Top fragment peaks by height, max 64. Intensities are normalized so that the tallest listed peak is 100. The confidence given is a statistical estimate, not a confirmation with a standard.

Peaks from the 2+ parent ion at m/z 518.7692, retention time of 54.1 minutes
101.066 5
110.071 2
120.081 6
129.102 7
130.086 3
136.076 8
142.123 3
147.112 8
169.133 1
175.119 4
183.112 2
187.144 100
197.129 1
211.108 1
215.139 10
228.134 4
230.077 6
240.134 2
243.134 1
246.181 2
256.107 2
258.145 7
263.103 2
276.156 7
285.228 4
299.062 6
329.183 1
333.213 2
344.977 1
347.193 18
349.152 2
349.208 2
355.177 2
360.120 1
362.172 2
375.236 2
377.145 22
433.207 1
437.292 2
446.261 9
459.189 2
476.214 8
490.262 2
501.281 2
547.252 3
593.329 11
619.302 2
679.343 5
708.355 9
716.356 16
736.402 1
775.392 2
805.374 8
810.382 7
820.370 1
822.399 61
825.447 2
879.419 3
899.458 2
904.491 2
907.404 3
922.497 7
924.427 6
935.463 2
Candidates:
1. TINDFVAEK [99%]
Chemical formula: C46H73N11O16; Calculated mass: 1035.5237 Da; Mass error: +0.2 ppm; Intensity explained: 71%; Bond coverage: 7 of 8; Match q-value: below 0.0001; Residues whose order the peaks leave open: T1-I2
Peak assignments:
| m/z | ion |
|---|---|
| 120.08 | imm F |
| 129.10 | y1-H2O |
| 130.09 | y1-NH3 |
| 147.11 | y1 |
| 187.14 | a2 |
| 197.13 | b2-H2O |
| 215.14 | b2 |
| 228.13 | int IN |
| 230.08 | int ND |
| 258.15 | y2-H2O |
| 263.10 | int DF |
| 276.16 | y2 |
| 329.18 | b3 |
| 347.19 | y3 |
| 362.17 | int DFV |
| 377.15 | int NDF |
| 433.21 | int DFVA |
| 446.26 | y4 |
| 476.21 | int NDFV |
| 593.33 | y5 |
| 708.36 | y6 |
| 805.37 | y7-NH3 |
| 822.40 | y7 |

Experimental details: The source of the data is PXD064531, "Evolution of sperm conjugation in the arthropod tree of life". Conditions of this sample: organism: Cuerna striata; material: spermatostyles (pooled from several males); extract: SDS-PAGE gel slice, in-gel tryptic digest; fraction: gel slice 2. The protease here was trypsin. Instrument used: Orbitrap Fusion Lumos.